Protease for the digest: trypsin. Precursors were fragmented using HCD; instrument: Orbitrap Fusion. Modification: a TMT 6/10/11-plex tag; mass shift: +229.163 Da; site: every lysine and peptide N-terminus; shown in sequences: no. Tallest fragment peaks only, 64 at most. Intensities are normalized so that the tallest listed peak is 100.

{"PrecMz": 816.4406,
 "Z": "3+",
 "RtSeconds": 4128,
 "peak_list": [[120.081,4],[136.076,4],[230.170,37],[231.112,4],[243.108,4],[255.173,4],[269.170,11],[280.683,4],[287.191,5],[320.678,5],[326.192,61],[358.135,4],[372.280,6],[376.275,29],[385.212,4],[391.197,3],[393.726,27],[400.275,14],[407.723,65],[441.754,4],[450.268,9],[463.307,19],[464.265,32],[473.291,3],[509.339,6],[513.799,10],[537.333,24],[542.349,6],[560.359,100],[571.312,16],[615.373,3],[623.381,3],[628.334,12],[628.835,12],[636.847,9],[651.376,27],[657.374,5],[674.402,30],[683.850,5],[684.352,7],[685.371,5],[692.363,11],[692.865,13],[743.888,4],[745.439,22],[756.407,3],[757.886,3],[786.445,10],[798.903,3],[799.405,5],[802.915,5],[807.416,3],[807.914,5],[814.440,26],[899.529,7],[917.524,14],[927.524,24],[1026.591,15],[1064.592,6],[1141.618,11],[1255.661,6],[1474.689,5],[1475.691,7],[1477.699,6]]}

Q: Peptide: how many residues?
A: Its length is 18 residues.

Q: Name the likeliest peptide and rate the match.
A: GLHNYLVDNQFTAANPSK - almost certain

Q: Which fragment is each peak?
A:
mz,ion
120.081,immonium F
136.076,immonium Y
230.170,intact tag
243.108,internal NQ
269.170,b3^2+
280.683,y3^2+
287.191,b1
326.192,b4^2+
358.135,internal DNQ
372.280,a2
376.275,y1
391.197,internal NYL
400.275,b2
407.723,b5^2+
463.307,y2
464.265,b6^2+
509.339,a3
513.799,b7^2+
537.333,b3
542.349,y3-18
560.359,y3
571.312,b8^2+
623.381,a4
628.334,b9^2+
628.835,b9^2+ isotope
651.376,b4
657.374,y4-17
674.402,y4
683.850,b10-17^2+
684.352,b10-17^2+ isotope
692.363,b10^2+
692.865,b10^2+ isotope
745.439,y5
786.445,a5
807.416,b12-18^2+
807.914,b12-17^2+
814.440,b5
899.529,a6
917.524,y7
927.524,b6
1026.591,b7
1064.592,y8
1141.618,b8
1255.661,b9